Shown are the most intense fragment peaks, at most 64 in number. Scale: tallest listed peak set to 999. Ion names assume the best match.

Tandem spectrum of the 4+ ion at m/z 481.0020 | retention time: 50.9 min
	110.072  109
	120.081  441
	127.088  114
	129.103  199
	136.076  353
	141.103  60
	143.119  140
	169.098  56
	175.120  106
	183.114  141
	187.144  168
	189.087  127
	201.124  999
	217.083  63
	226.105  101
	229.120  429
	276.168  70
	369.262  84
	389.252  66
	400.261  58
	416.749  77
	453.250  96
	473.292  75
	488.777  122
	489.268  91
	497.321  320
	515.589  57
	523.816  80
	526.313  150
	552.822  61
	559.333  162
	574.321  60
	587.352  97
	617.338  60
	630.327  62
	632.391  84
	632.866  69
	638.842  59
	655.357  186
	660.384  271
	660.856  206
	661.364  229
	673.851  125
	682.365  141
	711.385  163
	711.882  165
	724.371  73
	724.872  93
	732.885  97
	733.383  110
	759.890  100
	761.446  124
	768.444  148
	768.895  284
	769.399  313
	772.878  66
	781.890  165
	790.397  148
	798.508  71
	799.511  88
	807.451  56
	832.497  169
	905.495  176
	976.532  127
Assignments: 175.120 [y1] | 276.168 [y2] | 389.252 [y3] | 526.313 [y4] | 655.357 [y5] | 768.444 [y6] | 905.495 [y7] | 453.250 [y7²⁺] | 976.532 [y8] | 488.777 [y8²⁺] | 574.321 [y9²⁺] | 638.842 [y10²⁺] | 682.365 [y11²⁺] | 732.885 [y12²⁺] | 790.397 [y13²⁺] | 229.120 [b2] | 630.327 [y10-NH3²⁺] | 673.851 [y11-NH3²⁺] | 724.371 [y12-NH3²⁺] | 781.890 [y13-NH3²⁺] | 201.124 [a2] | 110.072 [imm(H)] | 724.872 [y12-NH3²⁺ isotope] | 733.383 [y12²⁺ isotope]
Candidate peptides: {"IDLDTSEK(carb)AHLEHITR": 0.75}

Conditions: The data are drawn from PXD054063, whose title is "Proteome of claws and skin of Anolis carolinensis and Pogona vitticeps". The study covers Anolis carolinensis and Pogona vitticeps. Sample details: material: back skin. Digestion: trypsin. Tandem mass spectra were obtained on Orbitrap Exploris 480 by means of HCD fragmentation.